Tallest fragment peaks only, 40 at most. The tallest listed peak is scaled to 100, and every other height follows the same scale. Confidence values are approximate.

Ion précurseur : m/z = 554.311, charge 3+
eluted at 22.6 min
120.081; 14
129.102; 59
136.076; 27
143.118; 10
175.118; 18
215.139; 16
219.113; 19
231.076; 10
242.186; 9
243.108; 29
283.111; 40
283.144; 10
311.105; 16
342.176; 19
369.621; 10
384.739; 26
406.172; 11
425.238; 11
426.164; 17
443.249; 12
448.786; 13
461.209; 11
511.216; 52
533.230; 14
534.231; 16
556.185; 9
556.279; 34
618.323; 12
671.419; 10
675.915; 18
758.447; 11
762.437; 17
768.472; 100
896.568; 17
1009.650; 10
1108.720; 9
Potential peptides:
- M[+15.9949]YGGQVIKPGNIIVR	near certain
Mods: oxidation on M1 | Formula: C74H125N21O20S | Theoretical neutral mass: 1659.9130 Da | Backbone bonds with an ion: 7 of 14 | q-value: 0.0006 | Precursor neutral mass: 1659.911 Da | Order not shown by the fragments: M1-Y2, G3-Q5, G10-V14
Ions assigned: 175.12 = y1; 671.42 = y6; 768.47 = y7; 384.74 = y7²⁺; 896.57 = y8; 448.79 = y8²⁺; 1009.65 = y9; 1108.72 = y10; 675.92 = y13²⁺; 311.11 = b2; 283.11 = a2; 242.19 = int IK; 243.11 = int GGQ; 342.18 = int GGQV; 406.17 = int YGGQ; 136.08 = immonium Y

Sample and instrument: Sample conditions: material: biological traces on historical clothing; extract: SDS-PAGE single band, trypsin digest. Proteins were subjected to digestion with trypsin. Measurements were performed with Orbitrap Astral as the instrument.